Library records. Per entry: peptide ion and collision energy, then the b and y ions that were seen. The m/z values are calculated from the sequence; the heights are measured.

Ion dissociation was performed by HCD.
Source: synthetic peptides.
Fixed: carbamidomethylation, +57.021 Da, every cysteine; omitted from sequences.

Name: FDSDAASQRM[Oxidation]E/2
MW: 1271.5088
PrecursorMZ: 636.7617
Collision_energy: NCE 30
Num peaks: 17
148.060 70 y1
263.103 859 b2
295.096 70 y2
350.135 160 b3
404.685 30 y7++
451.197 230 y3
465.162 190 b4
536.199 140 b5
579.255 270 y4
607.236 80 b6
666.288 999 y5
737.325 829 y6
808.362 589 y7
923.389 260 y8
978.428 70 b9
1010.421 539 y9
1125.448 270 y10

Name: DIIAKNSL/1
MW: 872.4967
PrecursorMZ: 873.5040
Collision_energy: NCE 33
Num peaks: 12
219.134 30 y2
229.118 999 b2
333.177 90 y3
342.202 969 b3
413.239 290 b4
461.272 470 y4
532.309 320 y5
541.334 30 b5
645.393 80 y6
655.377 260 b6
742.409 90 b7
758.477 10 y7

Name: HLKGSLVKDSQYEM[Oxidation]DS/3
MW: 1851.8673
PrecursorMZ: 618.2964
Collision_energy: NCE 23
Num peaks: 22
106.050 164 y1
221.077 636 y2
251.150 127 b2
318.695 36 b6++
368.112 491 y3
368.229 109 b7++
379.245 18 b3
432.277 182 b8++
489.790 127 b9++
497.155 164 y4
533.306 109 b10++
636.383 36 b6
660.218 164 y5
678.867 673 b12++
735.451 91 b7
743.388 999 b13++
801.869 18 y14++
816.906 836 b14++
858.411 18 y15++
874.420 273 b15++
990.336 18 y8
1118.431 36 y9